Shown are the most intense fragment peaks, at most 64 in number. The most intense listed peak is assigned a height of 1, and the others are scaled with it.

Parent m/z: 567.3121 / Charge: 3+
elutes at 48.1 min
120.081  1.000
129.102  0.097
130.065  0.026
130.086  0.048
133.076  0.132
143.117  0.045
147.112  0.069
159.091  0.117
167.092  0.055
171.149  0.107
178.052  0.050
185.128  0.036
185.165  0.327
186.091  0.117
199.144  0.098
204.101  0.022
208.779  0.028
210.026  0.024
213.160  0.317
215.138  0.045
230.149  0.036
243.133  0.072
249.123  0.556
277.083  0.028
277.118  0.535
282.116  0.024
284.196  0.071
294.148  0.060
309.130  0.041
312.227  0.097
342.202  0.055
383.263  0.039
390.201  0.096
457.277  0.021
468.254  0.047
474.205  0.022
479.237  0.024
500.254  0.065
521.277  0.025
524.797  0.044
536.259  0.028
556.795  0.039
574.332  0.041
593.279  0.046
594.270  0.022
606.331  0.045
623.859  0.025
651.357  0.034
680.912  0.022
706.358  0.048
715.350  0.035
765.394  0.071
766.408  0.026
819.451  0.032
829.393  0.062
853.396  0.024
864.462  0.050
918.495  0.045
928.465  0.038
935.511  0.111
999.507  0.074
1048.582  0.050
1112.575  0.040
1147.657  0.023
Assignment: FELVVIAVNH[+57.0215]NIM[+15.9949]K
ID confidence: strong
Mods: carbamidomethylation on H10 and oxidation on M13 | Calculated mass: 1698.9127 Da | Precursor mass error: +1.0 ppm | Bond coverage: 11 of 13 | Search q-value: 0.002 | Order not shown by the fragments: F1-E2, N11-I12
Fragment matches: 120.081: F immonium, 129.102: y1-H2O+, 130.086: y1-NH3+, 147.112: y1+, 171.149: int. VV-CO, 185.128: int. IA, 185.165: int. LV-CO, 199.144: int. VV, 213.160: int. LV, 215.138: int. EL-CO, 230.149: y2-CH4SO+, 243.133: int. EL, 249.123: a2+, 277.118: b2+, 284.196: int. VIA, 294.148: y2+, 309.130: int. NH[+57.0215], 312.227: int. LVV, 342.202: int. ELV, 383.263: int. VVIA, 390.201: b3+, 457.277: y4-CH4SO+, 468.254: y8-CH4SO++, 479.237: int. AVNH[+57.0215], 500.254: y8++, 521.277: y4+, 524.797: y9-CH4SO++, 536.259: int. NH[+57.0215]NI, 556.795: y9++, 574.332: y10-CH4SO++, 606.331: y10++, 651.357: y5-CH4SO+, 715.350: y5+, 765.394: y6-CH4SO+, 829.393: y6+, 864.462: y7-CH4SO+, 928.465: y7+, 999.507: y8+, 1048.582: y9-CH4SO+, 1112.575: y9+, 1147.657: y10-CH4SO+

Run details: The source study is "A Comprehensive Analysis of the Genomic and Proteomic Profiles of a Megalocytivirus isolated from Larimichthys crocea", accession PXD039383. Species of origin: Megalocytivirus sp. The sample: strain: FD201807; material: purified virions; genome: OQ475017. Cleaved with trypsin. Instrument = Q Exactive HF; fragmentation = HCD.